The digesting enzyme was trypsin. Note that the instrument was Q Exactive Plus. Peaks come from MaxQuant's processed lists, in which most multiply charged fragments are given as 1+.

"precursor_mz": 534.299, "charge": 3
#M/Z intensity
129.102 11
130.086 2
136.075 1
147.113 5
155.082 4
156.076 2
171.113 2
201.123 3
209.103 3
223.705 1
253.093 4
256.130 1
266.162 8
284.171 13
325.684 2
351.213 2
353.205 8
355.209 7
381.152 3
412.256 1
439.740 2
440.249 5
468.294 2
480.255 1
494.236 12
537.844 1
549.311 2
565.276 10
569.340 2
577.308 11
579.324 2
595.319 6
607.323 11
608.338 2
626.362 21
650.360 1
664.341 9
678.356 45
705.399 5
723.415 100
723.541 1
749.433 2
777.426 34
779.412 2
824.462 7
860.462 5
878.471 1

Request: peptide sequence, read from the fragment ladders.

Given a precursor m/z of 534.299 and a charge of 3+, the neutral mass equals 1599.875 Da.

y series, read from the C-terminus, beginning at water plus a proton (19.018):
y1 147.113: +128.095 = K
y2 284.171: +137.058 = H
y3 355.209: +71.038 = A
y4 468.294: +113.085 = L/I
y5 569.340: +101.046 = T
y6 626.362: +57.022 = G
y7 723.415: +97.053 = P
y8 824.462: +101.047 = T
MH+ minus the last y ion: 776.42 = residues left unassigned

Stepping through the b ions from the N-terminus, beginning from a proton (1.007):
b2 171.113: +170.106 = maybe A + V, or G + L/I; order not shown
b(n) 494.236: +323.123 = maybe H + W; order not shown
b(n) 607.323: +113.087 = L/I
b(n) 678.356: +71.033 = A
b(n) 777.426: +99.070 = V
b(n) 878.471: +101.045 = T

Combined: [170.106][323.123]LAVTPGTLAHK. These steps give only the mass of each gap. L = Leu or Ile.

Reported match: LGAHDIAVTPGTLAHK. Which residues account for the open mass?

LG weighs 170.106, for the gap of 170.106.
AHD weighs 323.123, for the gap of 323.123.
Calculated mass 1599.873 Da; observed 1599.875 Da.

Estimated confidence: 0.99
Assigned peaks: [(147.113, "y1"), (284.171, "y2"), (355.209, "y3"), (468.294, "y4"), (569.340, "y5"), (626.362, "y6"), (723.415, "y7"), (824.462, "y8"), (171.113, "b2"), (494.236, "b5"), (607.323, "b6"), (678.356, "b7"), (777.426, "b8"), (878.471, "b9"), (439.740, "b9^2+"), (129.102, "y1-18"), (130.086, "y1-17"), (266.162, "y2-18"), (705.399, "y7-18"), (353.205, "y7-18^2+"), (860.462, "b9-18"), (650.360, "b14-18^2+"), (579.324, "a6"), (749.433, "a8"), (155.082, "internal-PG"), (201.123, "internal-VT"), (209.103, "internal-AH"), (253.093, "internal-HD"), (256.130, "internal-TPG"), (381.152, "internal-GAHD"), (440.249, "internal-PGTLA"), (577.308, "internal-PGTLAH")]